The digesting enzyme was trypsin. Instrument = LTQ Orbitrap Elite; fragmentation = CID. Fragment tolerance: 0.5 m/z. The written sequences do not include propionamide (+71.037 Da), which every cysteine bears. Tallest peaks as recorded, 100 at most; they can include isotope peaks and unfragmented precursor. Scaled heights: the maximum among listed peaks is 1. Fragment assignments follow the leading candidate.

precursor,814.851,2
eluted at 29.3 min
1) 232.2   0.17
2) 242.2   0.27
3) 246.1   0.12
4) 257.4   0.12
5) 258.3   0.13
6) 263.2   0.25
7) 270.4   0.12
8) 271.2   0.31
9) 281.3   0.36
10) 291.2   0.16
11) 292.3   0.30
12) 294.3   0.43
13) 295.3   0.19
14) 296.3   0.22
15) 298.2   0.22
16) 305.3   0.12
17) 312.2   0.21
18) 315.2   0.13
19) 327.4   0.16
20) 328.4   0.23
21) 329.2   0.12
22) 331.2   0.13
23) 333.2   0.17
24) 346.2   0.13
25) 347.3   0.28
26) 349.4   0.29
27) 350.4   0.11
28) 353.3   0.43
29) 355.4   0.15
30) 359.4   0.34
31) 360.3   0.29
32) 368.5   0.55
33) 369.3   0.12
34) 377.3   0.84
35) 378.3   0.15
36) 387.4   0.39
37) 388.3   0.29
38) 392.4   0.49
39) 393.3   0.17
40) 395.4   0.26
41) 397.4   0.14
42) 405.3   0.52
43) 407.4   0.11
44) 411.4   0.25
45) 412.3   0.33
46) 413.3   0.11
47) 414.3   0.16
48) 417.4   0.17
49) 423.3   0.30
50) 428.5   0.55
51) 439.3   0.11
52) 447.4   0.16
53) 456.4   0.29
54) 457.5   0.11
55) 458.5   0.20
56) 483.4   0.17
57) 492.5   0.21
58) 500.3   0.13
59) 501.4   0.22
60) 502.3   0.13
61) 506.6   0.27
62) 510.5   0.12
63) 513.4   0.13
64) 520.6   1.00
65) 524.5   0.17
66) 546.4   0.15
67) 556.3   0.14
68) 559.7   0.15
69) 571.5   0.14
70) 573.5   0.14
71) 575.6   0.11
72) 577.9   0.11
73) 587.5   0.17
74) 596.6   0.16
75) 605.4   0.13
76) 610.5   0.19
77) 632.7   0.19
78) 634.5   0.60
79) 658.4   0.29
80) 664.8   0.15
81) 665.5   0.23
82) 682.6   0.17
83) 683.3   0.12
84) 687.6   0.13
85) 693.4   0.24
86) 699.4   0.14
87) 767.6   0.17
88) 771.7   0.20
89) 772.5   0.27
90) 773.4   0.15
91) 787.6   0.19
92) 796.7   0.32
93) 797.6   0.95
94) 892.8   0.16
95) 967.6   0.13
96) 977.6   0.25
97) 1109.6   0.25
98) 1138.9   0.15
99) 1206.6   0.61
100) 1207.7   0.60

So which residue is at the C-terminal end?
That is lysine (K).

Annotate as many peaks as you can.
mz,ion
294.3,y2 +M(+15.99)K
634.5,y5 +NPE
797.6,y6 +Y
242.2,b3-H2O
405.3,b4-H2O
977.6,b10-H2O
232.2,a3
395.4,a4
423.3,b4 or y3
520.6,y4 or b5
1109.6,y10 or b11
1206.6,y11 or b12

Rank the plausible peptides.
* GDSYPGPGTYNPEM(+15.99)K, probability 95%

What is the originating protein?
Ciliary microtubule-associated protein 3 (Cimap3, Q9D9W1), residues 141 to 155.

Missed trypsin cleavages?
Missed sites: 0.